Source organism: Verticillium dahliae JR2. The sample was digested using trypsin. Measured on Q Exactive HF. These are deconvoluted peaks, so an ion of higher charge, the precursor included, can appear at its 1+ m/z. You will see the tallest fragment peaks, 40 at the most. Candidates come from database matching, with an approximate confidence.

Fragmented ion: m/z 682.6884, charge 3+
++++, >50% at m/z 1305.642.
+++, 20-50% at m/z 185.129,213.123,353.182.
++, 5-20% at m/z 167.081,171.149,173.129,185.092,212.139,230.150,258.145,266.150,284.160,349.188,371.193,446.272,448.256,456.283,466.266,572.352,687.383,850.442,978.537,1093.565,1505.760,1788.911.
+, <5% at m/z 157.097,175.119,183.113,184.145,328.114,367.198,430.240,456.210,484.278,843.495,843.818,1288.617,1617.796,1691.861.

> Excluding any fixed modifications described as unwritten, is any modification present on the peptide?
Yes, the following: carbamidomethylation on the N-terminus.

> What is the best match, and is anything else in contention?
[Carbamidomethyl]-VTPSVSIPDDKYDALVNR
Chance of being right: 0.85
Other contenders: something else, probability 0.15

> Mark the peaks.
m/z 1305.642: y11
m/z 185.129: int. AL
m/z 572.352: y5
m/z 371.193: int. PSVS
m/z 258.145: b2
m/z 230.150: a2
m/z 266.150: int. PSV-H2O
m/z 1093.565: y9
m/z 850.442: y7
m/z 1788.911: y16
m/z 185.092: int. PS
m/z 1505.760: y13
m/z 687.383: y6
m/z 978.537: y8
m/z 167.081: int. PS-H2O
m/z 284.160: int. PSV
m/z 456.210: int. PDDK
m/z 175.119: y1
m/z 157.097: b1
m/z 1288.617: y11-NH3
m/z 1691.861: y15
m/z 328.114: int. PDD
m/z 484.278: int. PSVSI

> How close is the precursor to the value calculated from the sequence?
The mass error is +0.2 ppm, as the calculated m/z is 682.6883.

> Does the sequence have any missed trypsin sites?
The missed-cleavage count is 1, with no cut after K11.

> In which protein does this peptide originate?
Malate dehydrogenase (VDGE_06317, A0A444RRG8), residues 249 to 266 (shared; other genes: 1).